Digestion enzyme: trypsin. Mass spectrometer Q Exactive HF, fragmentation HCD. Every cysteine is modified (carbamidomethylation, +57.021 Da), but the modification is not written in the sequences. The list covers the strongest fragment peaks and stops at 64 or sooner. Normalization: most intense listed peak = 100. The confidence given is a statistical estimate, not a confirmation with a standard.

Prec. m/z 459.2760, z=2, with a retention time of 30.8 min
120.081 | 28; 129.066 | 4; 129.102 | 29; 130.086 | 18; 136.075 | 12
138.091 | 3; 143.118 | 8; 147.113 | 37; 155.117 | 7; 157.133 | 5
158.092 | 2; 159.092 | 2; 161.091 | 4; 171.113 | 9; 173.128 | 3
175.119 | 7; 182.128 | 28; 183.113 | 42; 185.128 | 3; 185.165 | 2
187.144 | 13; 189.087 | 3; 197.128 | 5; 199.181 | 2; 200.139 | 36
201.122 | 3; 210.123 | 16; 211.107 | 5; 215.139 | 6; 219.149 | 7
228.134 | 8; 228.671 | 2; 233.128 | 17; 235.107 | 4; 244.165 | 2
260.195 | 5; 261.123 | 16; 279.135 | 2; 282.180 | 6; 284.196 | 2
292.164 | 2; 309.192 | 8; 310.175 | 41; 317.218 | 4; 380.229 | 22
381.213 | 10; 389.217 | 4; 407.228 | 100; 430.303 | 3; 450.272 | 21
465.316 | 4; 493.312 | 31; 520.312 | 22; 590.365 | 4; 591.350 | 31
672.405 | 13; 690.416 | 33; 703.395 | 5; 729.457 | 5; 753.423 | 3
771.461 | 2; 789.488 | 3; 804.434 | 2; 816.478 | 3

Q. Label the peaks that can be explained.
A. {"129.10": "y(1)-H2O", "130.09": "y(1)-NH3", "136.08": "imm(Y)", "143.12": "VA-CO internal", "147.11": "y(1)", "157.13": "AL-CO internal", "171.11": "VA internal", "185.13": "AL internal", "200.14": "a(2)", "210.12": "b(2)-H2O", "211.11": "b(2)-NH3", "228.13": "b(2)", "233.13": "PY-CO internal", "261.12": "PY internal", "282.18": "ALP internal", "284.20": "VAL internal", "292.16": "y(2)-H2O", "309.19": "b(3)-H2O", "310.18": "y(2)", "380.23": "b(4)-H2O", "381.21": "b(4)-NH3", "389.22": "y(3)-H2O", "407.23": "y(3)", "450.27": "precursor-H2O²⁺", "493.31": "b(5)-H2O", "520.31": "y(4)", "590.37": "b(6)-H2O", "591.35": "y(5)", "690.42": "y(6)", "753.42": "b(7)-H2O", "789.49": "y(7)"}

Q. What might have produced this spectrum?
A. QVVALPYK - very high, 99%

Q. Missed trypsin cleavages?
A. No site was missed.

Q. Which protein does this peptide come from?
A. Mucin-2 (A0A8D1ICB6), residues 3610 to 3617 (other genes whose proteins hold it: 18).

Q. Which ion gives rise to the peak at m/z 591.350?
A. The peak at m/z 591.350 is assigned to y(5), which represents the last 5 residues (ALPYK), charge 1+.

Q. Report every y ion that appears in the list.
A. y1, y2, y3, y4, y5, y6 and y7.